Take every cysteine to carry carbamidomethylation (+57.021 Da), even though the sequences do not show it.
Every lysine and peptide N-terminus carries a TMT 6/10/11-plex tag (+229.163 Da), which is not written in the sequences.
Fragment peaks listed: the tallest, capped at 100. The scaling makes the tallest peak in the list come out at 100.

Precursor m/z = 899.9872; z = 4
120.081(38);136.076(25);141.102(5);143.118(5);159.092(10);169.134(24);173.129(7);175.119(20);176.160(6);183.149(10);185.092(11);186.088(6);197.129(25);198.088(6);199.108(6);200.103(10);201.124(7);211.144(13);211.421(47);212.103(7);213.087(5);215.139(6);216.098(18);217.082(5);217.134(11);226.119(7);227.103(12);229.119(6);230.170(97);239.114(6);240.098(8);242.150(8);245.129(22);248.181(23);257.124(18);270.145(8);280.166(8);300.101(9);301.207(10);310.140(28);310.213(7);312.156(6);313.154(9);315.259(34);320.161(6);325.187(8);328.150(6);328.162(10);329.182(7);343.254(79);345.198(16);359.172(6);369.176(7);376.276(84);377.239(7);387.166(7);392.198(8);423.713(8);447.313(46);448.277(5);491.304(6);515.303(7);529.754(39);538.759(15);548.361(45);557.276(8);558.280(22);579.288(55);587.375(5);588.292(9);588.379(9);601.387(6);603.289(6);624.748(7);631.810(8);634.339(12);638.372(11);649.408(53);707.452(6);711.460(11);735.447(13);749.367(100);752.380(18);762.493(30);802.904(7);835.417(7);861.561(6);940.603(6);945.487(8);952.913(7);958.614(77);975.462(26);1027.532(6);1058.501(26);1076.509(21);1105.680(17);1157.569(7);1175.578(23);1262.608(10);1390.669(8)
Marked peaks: imm. F 120.081, internal AGA 200.103, intact tag 230.170, internal IAG 242.150, internal GAQ 257.124, b1 301.207, internal PET-18 310.140, internal PVL 310.213, internal TAF 320.161, internal PET 328.150, internal AQQ 328.162, internal SQL 329.182, y1 376.276, y2 447.313, b2 448.277, y3 548.361, b4 634.339, y4 649.408, b5 749.367, y5 762.493, y6 861.561, y7-18 940.603, y7 958.614, b7 975.462, b8-18 1058.501, b8 1076.509, y8 1105.680, b9-18 1157.569, b9 1175.578, b10 1262.608, b11 1390.669
Top hit: AFGEDPETVSQLTTAFIAGAQQFPVLTTAK (confidence 99%)
Modifications: only the fixed ones
Share of listed intensity explained: 49%
Cleavages seen: 17 of 29
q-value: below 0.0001
Residues whose order the peaks leave open: G3-E4, P6-E7, L12-Q22

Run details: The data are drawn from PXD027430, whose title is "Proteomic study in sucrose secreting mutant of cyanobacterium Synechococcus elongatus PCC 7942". Taxonomy: Synechococcus elongatus PCC 7942 = FACHB-805. Sample conditions: strain: PCC 7942. Digestion protease: trypsin. Analysis was carried out on Q Exactive HF.